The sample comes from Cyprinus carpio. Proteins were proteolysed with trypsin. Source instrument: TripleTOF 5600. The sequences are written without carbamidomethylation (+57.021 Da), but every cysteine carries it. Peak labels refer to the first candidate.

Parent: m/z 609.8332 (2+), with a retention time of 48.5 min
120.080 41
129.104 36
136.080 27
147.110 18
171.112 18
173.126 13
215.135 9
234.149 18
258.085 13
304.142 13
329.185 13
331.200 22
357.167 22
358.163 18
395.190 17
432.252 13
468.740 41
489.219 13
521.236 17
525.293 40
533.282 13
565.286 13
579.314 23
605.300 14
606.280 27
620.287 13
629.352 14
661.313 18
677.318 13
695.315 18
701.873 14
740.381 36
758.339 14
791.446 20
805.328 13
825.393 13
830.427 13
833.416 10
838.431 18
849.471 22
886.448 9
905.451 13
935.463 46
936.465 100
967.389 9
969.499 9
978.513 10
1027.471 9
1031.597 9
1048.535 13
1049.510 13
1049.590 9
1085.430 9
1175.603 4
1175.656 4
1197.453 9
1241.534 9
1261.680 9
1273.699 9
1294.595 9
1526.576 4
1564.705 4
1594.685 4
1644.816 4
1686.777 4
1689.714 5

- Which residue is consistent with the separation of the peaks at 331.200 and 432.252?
  Subtraction gives 101.052, which matches the residue mass of threonine (T) (101.048).

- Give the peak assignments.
  120.080: Imm-F, 129.104: y1-H2O, 171.112: b2, 234.149: y2, 331.200: y3, 432.252: y4, 579.314: y5, 935.463: y8, 1048.535: y9

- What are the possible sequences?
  {"AVIPCVFTPSK": "99%"}

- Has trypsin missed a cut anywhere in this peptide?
  It has none.

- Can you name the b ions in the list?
  b2.

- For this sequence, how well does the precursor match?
  Since the calculated m/z is 609.8312, the error works out to +3.3 ppm.